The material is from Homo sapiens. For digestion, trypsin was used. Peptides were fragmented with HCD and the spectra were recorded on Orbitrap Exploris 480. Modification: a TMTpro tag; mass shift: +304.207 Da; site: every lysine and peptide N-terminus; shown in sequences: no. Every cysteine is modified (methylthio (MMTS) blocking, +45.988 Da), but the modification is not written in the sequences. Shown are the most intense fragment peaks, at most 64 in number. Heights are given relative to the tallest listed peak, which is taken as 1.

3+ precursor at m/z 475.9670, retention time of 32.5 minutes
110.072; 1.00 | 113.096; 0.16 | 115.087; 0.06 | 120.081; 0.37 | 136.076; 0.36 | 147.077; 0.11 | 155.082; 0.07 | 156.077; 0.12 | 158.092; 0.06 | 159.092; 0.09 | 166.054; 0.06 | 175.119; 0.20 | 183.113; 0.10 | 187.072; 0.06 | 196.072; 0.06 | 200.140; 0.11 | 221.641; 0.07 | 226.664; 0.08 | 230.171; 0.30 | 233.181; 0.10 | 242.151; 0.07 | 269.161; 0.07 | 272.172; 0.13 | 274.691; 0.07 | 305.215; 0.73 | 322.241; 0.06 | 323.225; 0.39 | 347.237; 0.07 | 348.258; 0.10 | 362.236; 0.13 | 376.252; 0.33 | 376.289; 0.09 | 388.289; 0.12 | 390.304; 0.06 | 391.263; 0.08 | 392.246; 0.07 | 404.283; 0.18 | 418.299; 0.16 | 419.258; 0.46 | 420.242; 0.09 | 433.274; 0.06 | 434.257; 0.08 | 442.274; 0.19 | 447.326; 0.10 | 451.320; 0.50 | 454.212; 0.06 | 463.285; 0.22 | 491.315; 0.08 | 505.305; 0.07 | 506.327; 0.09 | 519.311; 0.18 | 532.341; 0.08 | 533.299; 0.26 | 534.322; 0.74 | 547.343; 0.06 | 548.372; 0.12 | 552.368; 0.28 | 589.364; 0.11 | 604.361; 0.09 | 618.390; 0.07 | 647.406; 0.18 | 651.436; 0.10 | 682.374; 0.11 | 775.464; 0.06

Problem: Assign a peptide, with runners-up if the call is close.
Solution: SAALQVTK
How sure: 0.99

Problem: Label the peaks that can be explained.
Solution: tag ion at 305.215, b1+ at 392.246, y1+ at 451.320, b2+ at 463.285, a3+ at 506.327, b3+ at 534.322, y2+ at 552.368, b4+ at 647.406, y3+ at 651.436, b5+ at 775.464

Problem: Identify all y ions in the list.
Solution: y1, y2 and y3.

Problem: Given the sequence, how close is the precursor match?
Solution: Expected m/z 475.9689; deviation -3.9 ppm.

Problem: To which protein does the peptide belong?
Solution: Proline-rich protein PRCC (PRCC, Q92733), residues 251 to 258.